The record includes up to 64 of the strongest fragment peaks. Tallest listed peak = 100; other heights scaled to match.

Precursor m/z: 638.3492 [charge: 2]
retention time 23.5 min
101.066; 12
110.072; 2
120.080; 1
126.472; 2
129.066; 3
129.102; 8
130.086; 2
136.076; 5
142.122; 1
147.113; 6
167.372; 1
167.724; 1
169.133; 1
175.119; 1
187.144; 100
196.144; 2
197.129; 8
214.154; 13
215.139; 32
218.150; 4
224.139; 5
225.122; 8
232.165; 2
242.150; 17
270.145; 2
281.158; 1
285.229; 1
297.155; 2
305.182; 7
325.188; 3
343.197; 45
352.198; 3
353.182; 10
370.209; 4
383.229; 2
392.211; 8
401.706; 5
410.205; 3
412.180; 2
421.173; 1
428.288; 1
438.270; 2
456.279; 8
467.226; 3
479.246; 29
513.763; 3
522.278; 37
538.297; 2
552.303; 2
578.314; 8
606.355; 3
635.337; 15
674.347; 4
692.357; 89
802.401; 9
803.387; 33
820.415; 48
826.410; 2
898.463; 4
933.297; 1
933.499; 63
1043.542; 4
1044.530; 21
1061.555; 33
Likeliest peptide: TIQLQGGVSSSAK (99%)
Modifications: none
Molecular formula: C53H94N16O20
Calculated mass: 1274.6830 Da
Precursor error: +0.6 ppm
Backbone bonds with an ion: 11 of 12
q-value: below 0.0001
Source protein: Phosphomevalonate kinase (SMACR_03756, A0A8S8ZFP9)
Protein positions: 80-92
Species: Sordaria macrospora
Observed mass: 1274.684 Da
Order not fixed by the main ion series: T1-I2
What each peak is: a2 (187.144), y8 (692.357), y10 (933.499), y9 (820.415), b3 (343.197), y11-H2O 2+ (522.278), y11 (1061.555), y9-NH3 (803.387), b2 (215.139), y5 (479.246), y11-NH3 (1044.530), internal IQ (242.150), y7 (635.337), internal IQ-CO (214.154), y9-H2O (802.401), y4 (392.211), b2-H2O (197.129), y6 (578.314), y1-H2O (129.102), b4 (456.279), y3 (305.182), y1 (147.113), y9-H2O 2+ (401.706), internal QLQ (370.209), y2 (218.150), y11-H2O (1043.542), y8-H2O (674.347), b3-H2O (325.188), b4-H2O (438.270), y1-NH3 (130.086), a4 (428.288)

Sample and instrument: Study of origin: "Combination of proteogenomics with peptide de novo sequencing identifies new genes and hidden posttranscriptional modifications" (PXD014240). This sample is of Sordaria macrospora origin. Recorded for this sample: strain: R19027 (wild type); genotype: wild type; genome: PRJNA391581; material: mycelium; time: 7 days; medium: BMM liquid medium; method: trypsin digestion, pH 8. The peptides come from proteins digested with trypsin.